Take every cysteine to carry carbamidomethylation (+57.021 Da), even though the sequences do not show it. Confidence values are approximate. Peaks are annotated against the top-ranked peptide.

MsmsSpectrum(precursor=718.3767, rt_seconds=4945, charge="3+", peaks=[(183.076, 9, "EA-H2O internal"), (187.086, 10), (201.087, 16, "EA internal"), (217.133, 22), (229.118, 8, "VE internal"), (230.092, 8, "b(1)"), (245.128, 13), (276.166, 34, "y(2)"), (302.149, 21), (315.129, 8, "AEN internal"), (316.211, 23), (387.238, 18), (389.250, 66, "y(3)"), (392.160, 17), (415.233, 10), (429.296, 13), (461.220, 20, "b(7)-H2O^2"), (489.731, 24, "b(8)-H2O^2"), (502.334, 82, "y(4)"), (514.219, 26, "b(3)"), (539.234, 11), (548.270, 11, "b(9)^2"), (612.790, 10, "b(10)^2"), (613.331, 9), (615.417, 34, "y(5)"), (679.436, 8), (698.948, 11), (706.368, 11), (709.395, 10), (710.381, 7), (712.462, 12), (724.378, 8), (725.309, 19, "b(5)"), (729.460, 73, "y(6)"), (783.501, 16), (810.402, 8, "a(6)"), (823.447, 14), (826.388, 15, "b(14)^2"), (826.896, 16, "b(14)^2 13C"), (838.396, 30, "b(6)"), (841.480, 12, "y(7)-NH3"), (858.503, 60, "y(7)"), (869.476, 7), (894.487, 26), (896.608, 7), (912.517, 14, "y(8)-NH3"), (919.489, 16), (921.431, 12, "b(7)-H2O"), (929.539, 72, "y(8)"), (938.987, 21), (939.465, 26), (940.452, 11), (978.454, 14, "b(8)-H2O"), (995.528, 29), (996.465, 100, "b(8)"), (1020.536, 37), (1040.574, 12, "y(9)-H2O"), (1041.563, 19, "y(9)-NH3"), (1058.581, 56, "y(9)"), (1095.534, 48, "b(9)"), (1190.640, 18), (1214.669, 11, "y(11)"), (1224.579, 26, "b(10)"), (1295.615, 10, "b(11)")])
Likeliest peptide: (+43.01)-WFHPNITGVEAENLLLTR (99%)
PTMs: carbamylation on the N-terminus
Precursor error: +0.8 ppm
Bonds covered: 14 of 17
Neutral mass: 2152.108 Da

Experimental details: The sample is from Homo sapiens. Digest: trypsin. How were the ions fragmented? By HCD.